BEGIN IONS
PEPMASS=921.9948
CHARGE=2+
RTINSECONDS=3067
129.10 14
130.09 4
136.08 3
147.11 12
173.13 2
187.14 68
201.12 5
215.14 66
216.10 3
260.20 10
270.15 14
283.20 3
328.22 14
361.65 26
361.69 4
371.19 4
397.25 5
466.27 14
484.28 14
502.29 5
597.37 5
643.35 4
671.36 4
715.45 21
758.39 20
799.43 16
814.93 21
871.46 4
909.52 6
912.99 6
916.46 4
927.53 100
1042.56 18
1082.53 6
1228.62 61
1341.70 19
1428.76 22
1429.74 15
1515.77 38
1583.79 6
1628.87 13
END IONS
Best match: TLLSSLGEDPDREGLLK 0.90
PTMs: none
Formula: C79H135N21O29
Theoretical neutral mass: 1841.9735 Da
Share of listed intensity explained: 79%
Bond coverage: 10 of 16
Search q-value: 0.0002
Taxon: Dictyostelium discoideum
Measured neutral mass: 1841.975 Da
Residues the ladder does not order: G7-E8, P10-D11, R12-L15
Peak identities: 129.10 [y1-H2O], 130.09 [y1-NH3], 147.11 [y1], 173.13 [int LS-CO], 187.14 [a2], 201.12 [int LS], 215.14 [b2], 260.20 [y2], 328.22 [b3], 397.25 [b4-H2O], 484.28 [b5-H2O], 502.29 [b5], 597.37 [b6-H2O], 715.45 [y6], 758.39 [y14++], 814.93 [y15++], 871.46 [y16++], 909.52 [y8-H2O], 912.99 [prec-H2O++], 916.46 [b9], 927.53 [y8], 1042.56 [y9], 1228.62 [y11], 1341.70 [y12], 1515.77 [y14], 1583.79 [b15]

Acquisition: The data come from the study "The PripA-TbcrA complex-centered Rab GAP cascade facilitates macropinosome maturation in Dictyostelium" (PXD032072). Species of origin: Dictyostelium discoideum. The sample was digested using trypsin. For these measurements the instrument was Q Exactive and fragmentation was done by HCD.